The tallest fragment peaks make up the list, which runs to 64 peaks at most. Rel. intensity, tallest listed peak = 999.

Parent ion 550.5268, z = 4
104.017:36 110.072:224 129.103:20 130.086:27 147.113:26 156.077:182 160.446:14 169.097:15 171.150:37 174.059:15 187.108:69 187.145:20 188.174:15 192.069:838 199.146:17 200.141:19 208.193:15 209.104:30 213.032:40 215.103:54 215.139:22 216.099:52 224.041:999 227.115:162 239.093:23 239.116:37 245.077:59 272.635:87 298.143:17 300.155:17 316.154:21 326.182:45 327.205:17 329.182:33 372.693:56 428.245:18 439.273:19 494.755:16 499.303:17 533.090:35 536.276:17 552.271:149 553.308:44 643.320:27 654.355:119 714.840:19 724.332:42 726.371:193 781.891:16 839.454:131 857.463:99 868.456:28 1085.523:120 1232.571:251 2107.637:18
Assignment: HTAPHVTLMDEVDVTNLVAH
Est. probability: 0.99
Mods: none; Monoisotopic mass: 2198.0790 Da; Intensity explained: 50%; Backbone bonds with an ion: 14 of 19; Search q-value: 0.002; Protein: Dihydrolipoyllysine-residue acetyltransferase component of pyruvate dehydrogenase complex (pdhC, P21883); Protein's organism: Bacillus subtilis; Precursor neutral mass: 2198.078 Da; Order taken from the database: H1-T2, A3-H5, V6-T7, D13-V14
Fragment assignments:
156.077: y(1)
227.115: y(2)
326.182: y(3)
439.273: y(4)
553.308: y(5)
654.355: y(6)
868.456: y(8)
239.116: b(2)
272.635: b(5)^2
372.693: b(7)^2
857.463: b(8)
494.755: b(9)^2
552.271: b(10)^2
1232.571: b(11)
209.104: y(2)-18
536.276: y(5)-17
726.371: b(7)-18
839.454: b(8)-18
1085.523: b(10)-18
714.840: b(13)-18^2
169.097: int(AP)
187.108: int(VD-28)
187.145: int(TL-28)
215.103: int(VD)
215.139: int(TL)
216.099: int(TN)
245.077: int(DE)
327.205: int(NLV)
329.182: int(TNL)
110.072: H immonium

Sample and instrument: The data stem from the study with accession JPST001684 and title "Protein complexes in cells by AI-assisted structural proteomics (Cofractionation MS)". The specimen is from Bacillus subtilis subsp. subtilis str. 168. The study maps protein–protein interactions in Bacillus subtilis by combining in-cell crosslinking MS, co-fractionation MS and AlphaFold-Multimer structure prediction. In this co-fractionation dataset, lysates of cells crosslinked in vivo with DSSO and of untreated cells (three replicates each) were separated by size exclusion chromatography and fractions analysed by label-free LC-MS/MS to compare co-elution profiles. Sample conditions: strain: 168. The sample was digested using trypsin. MS used: Q Exactive.